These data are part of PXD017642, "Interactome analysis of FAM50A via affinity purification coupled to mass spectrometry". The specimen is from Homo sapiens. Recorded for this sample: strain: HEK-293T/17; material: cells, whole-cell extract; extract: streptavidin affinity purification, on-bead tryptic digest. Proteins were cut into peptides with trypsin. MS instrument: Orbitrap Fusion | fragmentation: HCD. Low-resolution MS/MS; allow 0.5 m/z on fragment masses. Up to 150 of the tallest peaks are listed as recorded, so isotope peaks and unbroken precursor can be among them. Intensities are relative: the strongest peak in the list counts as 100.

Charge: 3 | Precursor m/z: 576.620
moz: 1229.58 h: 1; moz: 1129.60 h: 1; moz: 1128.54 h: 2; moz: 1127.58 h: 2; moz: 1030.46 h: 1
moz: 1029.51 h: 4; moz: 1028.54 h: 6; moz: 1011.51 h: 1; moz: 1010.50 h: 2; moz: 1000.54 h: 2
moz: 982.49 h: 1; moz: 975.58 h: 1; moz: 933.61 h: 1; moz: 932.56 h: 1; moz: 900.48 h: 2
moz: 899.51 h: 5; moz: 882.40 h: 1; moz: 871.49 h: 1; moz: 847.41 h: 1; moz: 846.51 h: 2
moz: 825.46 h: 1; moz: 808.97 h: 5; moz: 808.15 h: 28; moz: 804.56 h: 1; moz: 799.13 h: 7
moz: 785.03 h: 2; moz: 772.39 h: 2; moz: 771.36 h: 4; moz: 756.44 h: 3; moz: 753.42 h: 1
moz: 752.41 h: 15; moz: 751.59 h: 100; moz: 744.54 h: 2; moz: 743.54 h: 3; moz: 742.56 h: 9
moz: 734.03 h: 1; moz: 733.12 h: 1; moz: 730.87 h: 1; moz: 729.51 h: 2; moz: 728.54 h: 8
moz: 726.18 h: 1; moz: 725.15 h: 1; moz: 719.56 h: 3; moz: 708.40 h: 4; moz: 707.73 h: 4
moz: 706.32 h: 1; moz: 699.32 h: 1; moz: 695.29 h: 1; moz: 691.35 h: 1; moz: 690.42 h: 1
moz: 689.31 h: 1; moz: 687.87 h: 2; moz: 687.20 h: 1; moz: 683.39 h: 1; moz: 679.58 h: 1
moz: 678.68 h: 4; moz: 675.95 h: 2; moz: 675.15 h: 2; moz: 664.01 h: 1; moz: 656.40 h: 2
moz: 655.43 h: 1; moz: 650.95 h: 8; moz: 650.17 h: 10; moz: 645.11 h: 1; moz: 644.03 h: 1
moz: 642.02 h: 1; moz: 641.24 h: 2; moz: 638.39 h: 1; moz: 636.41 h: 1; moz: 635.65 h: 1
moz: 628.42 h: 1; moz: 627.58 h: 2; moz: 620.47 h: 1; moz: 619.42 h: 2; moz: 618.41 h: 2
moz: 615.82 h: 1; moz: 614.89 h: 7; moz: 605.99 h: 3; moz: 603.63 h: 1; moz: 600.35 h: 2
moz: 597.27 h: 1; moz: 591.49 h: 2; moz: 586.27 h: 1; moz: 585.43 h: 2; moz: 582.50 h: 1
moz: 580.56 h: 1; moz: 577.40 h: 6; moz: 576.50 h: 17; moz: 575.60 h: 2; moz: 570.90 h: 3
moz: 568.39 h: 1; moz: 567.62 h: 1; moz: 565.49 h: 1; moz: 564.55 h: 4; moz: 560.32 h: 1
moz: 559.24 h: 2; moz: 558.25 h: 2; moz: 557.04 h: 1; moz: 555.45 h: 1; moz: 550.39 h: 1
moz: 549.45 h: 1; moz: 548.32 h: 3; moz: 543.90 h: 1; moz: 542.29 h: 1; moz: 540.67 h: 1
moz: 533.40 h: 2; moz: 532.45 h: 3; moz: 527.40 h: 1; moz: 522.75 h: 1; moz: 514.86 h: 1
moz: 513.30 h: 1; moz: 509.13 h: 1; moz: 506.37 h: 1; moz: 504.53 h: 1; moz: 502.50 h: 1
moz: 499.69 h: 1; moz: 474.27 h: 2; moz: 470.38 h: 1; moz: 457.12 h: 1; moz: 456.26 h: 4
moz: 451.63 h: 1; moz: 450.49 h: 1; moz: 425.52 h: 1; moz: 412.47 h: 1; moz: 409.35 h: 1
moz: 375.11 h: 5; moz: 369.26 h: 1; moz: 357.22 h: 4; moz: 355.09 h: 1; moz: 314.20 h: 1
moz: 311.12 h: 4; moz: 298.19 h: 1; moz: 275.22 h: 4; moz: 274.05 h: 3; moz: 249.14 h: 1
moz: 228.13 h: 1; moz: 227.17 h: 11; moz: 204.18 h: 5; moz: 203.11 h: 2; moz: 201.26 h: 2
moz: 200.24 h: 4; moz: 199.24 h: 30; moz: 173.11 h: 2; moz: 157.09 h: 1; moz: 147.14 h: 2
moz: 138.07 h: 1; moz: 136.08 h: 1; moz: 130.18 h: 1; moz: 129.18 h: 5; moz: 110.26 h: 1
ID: LLSDATVEKDES[Formyl]HAGK
Certainty: high
Could also be: none close
Chemical formula: C72H118N20O29
Monoisotopic mass: 1726.8374 Da
Explained intensity: 49%
Backbone bonds with an ion: 10 of 15
Protein: Protein FAM50A (FAM50A, Q14320)
Residues: 290-305
Protein's organism: Homo sapiens
Residues the ladder does not order: S3-A5, E11-H13, G15-K16
Annotation:
129.18: y1-H2O+
199.24: a2+
204.18: y2+
227.17: b2+
275.22: y3+
564.55: y10++
614.89: y11++
650.17: y12++ or b12-H2O++
656.40: y6+
742.56: y14-H2O++
751.59: y14++
771.36: y7+
772.39: y7+ iso1
808.15: y15++
899.51: y8+
900.48: y8+ iso1
1010.50: y9-H2O+
1011.51: y9-H2O+ iso1
1028.54: y9+
1029.51: y9+ iso1